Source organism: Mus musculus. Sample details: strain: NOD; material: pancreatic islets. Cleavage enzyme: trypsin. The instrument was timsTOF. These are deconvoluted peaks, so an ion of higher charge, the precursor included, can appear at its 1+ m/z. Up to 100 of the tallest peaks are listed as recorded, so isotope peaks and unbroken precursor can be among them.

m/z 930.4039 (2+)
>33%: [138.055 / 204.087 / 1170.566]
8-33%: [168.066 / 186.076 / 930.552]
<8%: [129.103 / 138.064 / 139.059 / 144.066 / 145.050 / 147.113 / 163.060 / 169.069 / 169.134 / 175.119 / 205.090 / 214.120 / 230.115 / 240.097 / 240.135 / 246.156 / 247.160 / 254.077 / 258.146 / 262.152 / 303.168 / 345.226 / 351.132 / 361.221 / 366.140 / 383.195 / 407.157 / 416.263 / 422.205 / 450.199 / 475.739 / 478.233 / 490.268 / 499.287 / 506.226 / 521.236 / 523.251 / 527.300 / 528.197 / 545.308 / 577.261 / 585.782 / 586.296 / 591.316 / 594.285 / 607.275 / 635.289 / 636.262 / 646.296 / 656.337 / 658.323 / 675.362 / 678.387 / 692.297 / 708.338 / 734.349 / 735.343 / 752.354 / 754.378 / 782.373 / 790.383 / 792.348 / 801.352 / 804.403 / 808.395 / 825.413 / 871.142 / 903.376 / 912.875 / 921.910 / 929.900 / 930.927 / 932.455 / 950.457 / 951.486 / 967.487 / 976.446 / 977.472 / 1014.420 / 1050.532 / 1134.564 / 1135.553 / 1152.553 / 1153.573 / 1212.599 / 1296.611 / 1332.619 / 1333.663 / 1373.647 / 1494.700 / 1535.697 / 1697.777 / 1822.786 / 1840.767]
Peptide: VN(+892.32)YTEVSR [90%]
Molecular formula: C75H122N14O40
Theoretical neutral mass: 1858.7943 Da
Share of listed intensity explained: 74%
Cleavages seen: 3 of 7
Protein match: Alpha-N-acetylgalactosaminidase (Naga, Q9QWR8)
Location: 200-207
Protein's organism: Mus musculus
Measured neutral mass: 1858.793 Da
Order not shown by the fragments: V1-N2, Y3-E5, V6-S7
Peaks accounted for: 175.12 -> y1 | 361.22 -> y3 | 754.38 -> y6 | 138.06 -> HexNAc fragment oxonium | 144.07 -> HexNAc fragment oxonium | 168.07 -> HexNAc-2H2O oxonium | 186.08 -> HexNAc-H2O oxonium | 204.09 -> HexNAc oxonium | 366.14 -> HexHexNAc oxonium | 967.49 -> Y0 | 1170.57 -> Y1 | 1373.65 -> Y2 | 1535.70 -> Y3 | 139.06 -> HexNAc fragment oxonium M+1 | 169.07 -> HexNAc-2H2O oxonium M+1 | 205.09 -> HexNAc oxonium M+1